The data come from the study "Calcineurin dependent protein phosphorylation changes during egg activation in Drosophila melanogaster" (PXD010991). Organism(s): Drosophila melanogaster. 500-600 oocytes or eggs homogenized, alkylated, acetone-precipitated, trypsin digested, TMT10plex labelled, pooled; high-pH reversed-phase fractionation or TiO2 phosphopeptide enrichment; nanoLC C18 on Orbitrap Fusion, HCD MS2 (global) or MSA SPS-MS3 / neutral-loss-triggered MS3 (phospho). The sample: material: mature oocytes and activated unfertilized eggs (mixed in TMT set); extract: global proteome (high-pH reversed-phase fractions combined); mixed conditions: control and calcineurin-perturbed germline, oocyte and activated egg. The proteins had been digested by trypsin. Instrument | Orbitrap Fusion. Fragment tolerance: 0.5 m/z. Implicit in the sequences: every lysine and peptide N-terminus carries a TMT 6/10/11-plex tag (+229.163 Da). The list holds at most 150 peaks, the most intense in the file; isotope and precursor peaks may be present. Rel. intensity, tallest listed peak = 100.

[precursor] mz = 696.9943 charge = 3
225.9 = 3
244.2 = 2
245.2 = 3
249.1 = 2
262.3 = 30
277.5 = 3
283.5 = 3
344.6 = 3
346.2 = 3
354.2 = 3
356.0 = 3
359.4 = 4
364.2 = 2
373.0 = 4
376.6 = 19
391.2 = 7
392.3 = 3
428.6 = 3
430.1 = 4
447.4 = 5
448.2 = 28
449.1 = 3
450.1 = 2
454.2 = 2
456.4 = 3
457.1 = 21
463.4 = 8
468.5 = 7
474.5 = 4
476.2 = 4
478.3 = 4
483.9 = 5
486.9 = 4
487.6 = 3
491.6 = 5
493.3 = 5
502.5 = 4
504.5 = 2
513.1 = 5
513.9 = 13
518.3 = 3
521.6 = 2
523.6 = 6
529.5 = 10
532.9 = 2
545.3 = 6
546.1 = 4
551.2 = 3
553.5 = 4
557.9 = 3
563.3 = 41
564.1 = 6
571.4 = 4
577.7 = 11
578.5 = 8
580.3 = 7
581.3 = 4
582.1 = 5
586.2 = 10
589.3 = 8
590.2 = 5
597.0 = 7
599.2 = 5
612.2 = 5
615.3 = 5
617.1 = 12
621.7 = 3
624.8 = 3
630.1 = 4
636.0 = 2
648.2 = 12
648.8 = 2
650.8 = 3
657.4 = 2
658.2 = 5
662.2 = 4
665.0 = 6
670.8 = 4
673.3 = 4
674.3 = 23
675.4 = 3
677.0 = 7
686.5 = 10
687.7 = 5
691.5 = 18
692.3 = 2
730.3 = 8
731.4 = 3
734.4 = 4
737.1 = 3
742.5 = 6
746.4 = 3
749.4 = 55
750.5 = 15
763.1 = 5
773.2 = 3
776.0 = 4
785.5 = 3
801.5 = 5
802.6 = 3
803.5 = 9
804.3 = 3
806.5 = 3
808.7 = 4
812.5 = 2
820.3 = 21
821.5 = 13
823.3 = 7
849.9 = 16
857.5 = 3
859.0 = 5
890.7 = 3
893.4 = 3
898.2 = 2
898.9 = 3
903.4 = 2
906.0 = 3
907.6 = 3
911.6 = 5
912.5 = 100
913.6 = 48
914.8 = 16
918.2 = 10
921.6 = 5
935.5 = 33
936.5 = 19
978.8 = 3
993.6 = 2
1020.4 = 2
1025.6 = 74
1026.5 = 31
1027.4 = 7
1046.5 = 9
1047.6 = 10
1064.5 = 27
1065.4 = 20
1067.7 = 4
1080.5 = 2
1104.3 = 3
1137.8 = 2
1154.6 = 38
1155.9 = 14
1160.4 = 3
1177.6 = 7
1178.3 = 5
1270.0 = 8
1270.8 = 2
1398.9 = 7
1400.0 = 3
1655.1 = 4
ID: YQDLYIEDEQDGESR, 99%
Modifications: only the fixed ones; Elemental formula: C86[13C]4H134N21[15N]O35; Monoisotopic mass: 2087.9486 Da; Precursor error: +5.9 ppm; Cleavages seen: 9 of 14; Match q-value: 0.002; Source protein: Rasputin (rin, Q9NH72)
Peak annotations: 262.3 y2 | 391.2 y3 | 448.2 y4 | 563.3 y5 | 820.3 y7 | 935.5 y8 | 1064.5 y9 | 1177.6 y10 | 589.3 y10 2+ | 670.8 y11 2+ | 749.4 b4 | 912.5 b5 | 1025.6 b6 | 1154.6 b7 | 577.7 b7 2+ | 849.9 b12 2+ | 244.2 y2-H2O | 245.2 y2-NH3 | 545.3 y5-H2O | 673.3 y6-H2O | 674.3 y6-NH3 | 493.3 a2 | 449.1 y4 isotope | 564.1 y5 isotope | 675.4 y6-NH3 isotope | 750.5 b4 isotope | 913.6 b5 isotope | 936.5 y8 isotope | 1026.5 b6 isotope | 1065.4 y9 isotope